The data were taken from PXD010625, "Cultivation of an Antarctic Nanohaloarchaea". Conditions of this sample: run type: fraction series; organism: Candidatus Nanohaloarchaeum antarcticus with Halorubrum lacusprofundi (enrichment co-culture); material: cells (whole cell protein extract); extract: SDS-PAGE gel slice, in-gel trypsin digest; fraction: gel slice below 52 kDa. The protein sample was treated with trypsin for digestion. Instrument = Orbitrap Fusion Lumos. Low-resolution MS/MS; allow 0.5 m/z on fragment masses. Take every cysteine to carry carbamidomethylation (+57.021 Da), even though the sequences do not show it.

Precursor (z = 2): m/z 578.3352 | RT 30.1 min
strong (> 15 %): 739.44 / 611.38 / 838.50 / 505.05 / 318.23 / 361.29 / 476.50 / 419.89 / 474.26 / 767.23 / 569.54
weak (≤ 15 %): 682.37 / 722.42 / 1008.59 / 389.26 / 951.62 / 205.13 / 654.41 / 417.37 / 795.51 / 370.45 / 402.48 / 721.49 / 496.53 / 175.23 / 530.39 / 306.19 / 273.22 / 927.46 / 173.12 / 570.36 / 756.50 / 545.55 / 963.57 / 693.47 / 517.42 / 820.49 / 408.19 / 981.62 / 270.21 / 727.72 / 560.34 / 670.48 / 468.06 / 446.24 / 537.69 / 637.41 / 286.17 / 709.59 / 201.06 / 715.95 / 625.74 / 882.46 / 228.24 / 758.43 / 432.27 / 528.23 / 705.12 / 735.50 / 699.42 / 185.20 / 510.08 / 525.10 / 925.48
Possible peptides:
1) FGLVQHLSVR | 99%
PTMs: none | Chemical formula: C53H86N16O13 | Theoretical neutral mass: 1154.6560 Da | Precursor error: -0.2 ppm | Matched intensity: 80% | Backbone bonds with an ion: 9 of 9 | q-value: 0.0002 | Observed mass: 1154.656 Da | Residues the ladder does not order: none
Peak annotations: 175.23 -> y1 +R, 361.29 -> y3 +SV, 474.26 -> y4 +L, 611.38 -> y5 +H, 306.19 -> y5++, 739.44 -> y6 +Q, 838.50 -> y7 +V, 419.89 -> y7++, 951.62 -> y8 +L, 476.50 -> y8++, 1008.59 -> y9 +G, 505.05 -> y9++, 205.13 -> b2 +FG, 318.23 -> b3 +L, 417.37 -> b4 +V, 682.37 -> b6 +QH, 795.51 -> b7 +L, 882.46 -> b8 +S, 981.62 -> b9 +V, 721.49 -> y6-H2O, 722.42 -> y6-NH3, 820.49 -> y7-H2O, 528.23 -> b5-NH3, 963.57 -> b9-H2O, 389.26 -> a4, 654.41 -> a6, 569.54 -> parent-H2O++